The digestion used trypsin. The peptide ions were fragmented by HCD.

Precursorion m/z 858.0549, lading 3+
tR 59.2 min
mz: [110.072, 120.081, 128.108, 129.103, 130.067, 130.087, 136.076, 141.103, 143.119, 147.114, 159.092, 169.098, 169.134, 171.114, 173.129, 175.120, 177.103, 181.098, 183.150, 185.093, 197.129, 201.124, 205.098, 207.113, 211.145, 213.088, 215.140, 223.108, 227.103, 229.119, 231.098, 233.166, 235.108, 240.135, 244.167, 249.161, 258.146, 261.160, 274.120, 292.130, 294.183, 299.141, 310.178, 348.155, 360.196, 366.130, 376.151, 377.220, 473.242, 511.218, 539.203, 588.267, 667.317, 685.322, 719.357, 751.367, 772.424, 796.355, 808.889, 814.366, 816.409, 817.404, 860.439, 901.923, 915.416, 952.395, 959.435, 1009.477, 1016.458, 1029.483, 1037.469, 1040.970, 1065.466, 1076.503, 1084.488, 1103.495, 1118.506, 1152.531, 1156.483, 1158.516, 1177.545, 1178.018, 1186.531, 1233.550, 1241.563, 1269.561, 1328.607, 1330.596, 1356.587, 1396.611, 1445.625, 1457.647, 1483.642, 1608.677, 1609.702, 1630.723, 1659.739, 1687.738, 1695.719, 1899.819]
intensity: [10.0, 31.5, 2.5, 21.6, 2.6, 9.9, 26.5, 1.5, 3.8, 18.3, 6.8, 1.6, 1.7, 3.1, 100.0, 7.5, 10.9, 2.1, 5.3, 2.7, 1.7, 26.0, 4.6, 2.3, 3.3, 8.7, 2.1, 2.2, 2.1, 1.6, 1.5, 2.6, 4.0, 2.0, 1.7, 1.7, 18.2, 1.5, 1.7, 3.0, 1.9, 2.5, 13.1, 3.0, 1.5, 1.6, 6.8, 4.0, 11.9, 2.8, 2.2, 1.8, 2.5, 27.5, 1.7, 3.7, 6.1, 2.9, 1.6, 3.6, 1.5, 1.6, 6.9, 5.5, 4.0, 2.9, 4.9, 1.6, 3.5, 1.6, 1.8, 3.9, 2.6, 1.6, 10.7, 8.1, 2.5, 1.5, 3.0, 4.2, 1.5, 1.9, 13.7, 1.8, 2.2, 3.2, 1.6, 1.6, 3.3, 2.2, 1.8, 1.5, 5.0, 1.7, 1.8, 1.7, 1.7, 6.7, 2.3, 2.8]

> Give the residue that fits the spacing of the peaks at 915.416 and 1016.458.
The spacing comes out at 101.042. That corresponds to threonine (T), residue mass 101.048.

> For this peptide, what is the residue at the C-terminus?
That is lysine (K).

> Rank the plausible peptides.
SLGFSYDWDREISTTEPDYYK
How sure: 99%
Alternatives: n/a

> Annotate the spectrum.
* 173.129 = a2
* 120.081 = F immonium
* 685.322 = y5
* 136.076 = Y immonium
* 201.124 = b2
* 129.103 = y1-H2O
* 147.114 = y1
* 258.146 = b3
* 1186.531 = y19²⁺
* 310.178 = y2
* 473.242 = y3
* 177.103 = internal-GF-CO
* 1084.488 = y17²⁺
* 130.087 = y1-NH3
* 213.088 = internal-PD
* 1103.495 = y9
* 376.151 = internal-PDY
* 159.092 = W immonium
* 901.923 = y14²⁺
* 959.435 = y15²⁺
* 205.098 = internal-GF
* 915.416 = y7
* 235.108 = internal-FS
* 1040.970 = y16²⁺
* 143.119 = internal-LG-CO
* 751.367 = y12²⁺
* 814.366 = y6
* 1016.458 = y8
* 1356.587 = b11
* 171.114 = internal-LG
* 292.130 = internal-GFS
* 796.355 = y6-H2O
* 185.093 = internal-PD-CO
* 667.317 = y5-H2O
* 207.113 = internal-FS-CO
* 227.103 = internal-EP
* 240.135 = b3-H2O
* 1178.018 = y19-NH3²⁺
* 588.267 = y4
* 274.120 = internal-GFS-H2O
* 366.130 = internal-SYD
* 1328.607 = y11-NH3
* 808.889 = y13²⁺
* 231.098 = internal-TE

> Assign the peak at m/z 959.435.
The signal at m/z 959.435 corresponds to y15²⁺, namely the last 15 residues (DWDREISTTEPDYYK), charge 2+.